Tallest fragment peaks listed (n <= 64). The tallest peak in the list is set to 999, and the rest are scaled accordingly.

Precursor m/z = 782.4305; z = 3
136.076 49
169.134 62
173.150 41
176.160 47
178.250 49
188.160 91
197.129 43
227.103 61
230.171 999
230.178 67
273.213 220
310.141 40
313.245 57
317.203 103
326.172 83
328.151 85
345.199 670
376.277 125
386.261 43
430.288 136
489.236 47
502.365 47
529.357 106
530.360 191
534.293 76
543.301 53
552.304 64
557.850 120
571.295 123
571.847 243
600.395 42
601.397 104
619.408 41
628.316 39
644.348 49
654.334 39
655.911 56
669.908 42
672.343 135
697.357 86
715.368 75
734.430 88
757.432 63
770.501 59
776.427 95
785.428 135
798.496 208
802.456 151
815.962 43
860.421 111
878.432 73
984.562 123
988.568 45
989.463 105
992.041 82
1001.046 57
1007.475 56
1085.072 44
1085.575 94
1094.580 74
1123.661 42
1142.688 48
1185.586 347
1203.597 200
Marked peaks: nothing assigned
Peptide call: no peptide assigned

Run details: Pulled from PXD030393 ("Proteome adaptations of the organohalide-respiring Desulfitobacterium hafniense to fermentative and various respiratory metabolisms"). The sample was obtained from Desulfitobacterium hafniense DCB-2. Recorded for this sample: strain: DCB-2; material: cells; extract: OFF-Gel peptide fraction; fraction: 02. Cleavage enzyme: trypsin. Tandem mass spectra were obtained on Orbitrap Fusion Lumos by means of HCD fragmentation.